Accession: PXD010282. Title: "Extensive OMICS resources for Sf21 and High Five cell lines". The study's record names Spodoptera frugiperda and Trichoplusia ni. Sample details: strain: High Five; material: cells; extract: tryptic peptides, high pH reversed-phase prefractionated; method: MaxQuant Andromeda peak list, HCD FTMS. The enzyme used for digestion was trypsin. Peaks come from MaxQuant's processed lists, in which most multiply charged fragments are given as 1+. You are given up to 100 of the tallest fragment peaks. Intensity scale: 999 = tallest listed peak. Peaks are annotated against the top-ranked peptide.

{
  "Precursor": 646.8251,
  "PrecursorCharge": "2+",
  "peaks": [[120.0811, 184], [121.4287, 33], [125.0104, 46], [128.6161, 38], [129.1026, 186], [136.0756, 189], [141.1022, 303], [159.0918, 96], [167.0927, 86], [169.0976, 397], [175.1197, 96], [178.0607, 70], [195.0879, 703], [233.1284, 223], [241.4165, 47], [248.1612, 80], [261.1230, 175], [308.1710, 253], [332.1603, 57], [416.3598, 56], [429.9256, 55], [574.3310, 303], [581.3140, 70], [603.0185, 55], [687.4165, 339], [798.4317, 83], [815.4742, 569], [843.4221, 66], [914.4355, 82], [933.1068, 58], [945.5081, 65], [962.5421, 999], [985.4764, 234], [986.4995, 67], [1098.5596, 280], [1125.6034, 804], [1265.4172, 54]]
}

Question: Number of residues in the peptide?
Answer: Residues: 11.

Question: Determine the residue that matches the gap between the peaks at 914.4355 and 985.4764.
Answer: The gap amounts to 71.0409; the matching residue is alanine (A) at residue mass 71.0371.

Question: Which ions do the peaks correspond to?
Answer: 120.0811 -> immonium F, 129.1026 -> y1-H2O, 159.0918 -> immonium W, 167.0927 -> a2, 195.0879 -> b2, 248.1612 -> y2, 308.1710 -> b3, 581.3140 -> y4, 914.4355 -> y7, 985.4764 -> y8, 1098.5596 -> y9

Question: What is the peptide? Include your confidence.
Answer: GHLAAFDWFTK (confidence 0.99)

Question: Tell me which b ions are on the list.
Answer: b2 and b3.

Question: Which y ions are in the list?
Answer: y2, y4, y7, y8 and y9.

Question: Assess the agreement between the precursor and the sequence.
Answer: Computed m/z 646.8248, giving +0.5 ppm error.